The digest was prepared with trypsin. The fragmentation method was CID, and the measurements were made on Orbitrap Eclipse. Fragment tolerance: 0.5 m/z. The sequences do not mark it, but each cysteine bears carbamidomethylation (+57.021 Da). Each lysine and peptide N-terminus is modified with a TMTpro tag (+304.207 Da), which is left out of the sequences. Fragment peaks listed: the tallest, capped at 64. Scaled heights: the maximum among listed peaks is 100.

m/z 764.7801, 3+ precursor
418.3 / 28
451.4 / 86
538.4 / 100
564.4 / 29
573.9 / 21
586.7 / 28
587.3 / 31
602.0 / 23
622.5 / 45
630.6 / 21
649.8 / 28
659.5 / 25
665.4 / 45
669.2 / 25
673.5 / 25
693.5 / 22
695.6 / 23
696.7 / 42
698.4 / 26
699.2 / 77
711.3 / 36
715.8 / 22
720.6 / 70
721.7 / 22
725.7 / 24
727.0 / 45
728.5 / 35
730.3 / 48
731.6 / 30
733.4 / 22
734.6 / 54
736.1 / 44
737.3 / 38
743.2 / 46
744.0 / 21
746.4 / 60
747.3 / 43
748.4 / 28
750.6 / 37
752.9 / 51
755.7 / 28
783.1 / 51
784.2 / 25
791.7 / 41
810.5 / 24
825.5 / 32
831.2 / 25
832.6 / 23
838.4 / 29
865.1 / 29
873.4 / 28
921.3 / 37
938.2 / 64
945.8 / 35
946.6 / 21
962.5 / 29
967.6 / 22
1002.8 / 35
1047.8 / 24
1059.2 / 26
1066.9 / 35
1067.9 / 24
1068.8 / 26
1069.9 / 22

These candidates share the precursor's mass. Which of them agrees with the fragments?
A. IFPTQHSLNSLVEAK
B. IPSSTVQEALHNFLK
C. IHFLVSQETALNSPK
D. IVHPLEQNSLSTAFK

The answer is B. Matched b and y ions stand at 6 for A, 14 for B, 6 for C and 6 for D.

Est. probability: 0.99
What each peak is:
b1+ 418.3
y1+ 451.4
y2+ 564.4
y7++ or b8++ 573.9
y3-H2O+ or y9-H2O++ 693.5
y3+ 711.3
b11++ 734.6
b12++ 791.7
y4+ 825.5
b13++ 865.1
y14++ 938.2
y5+ 962.5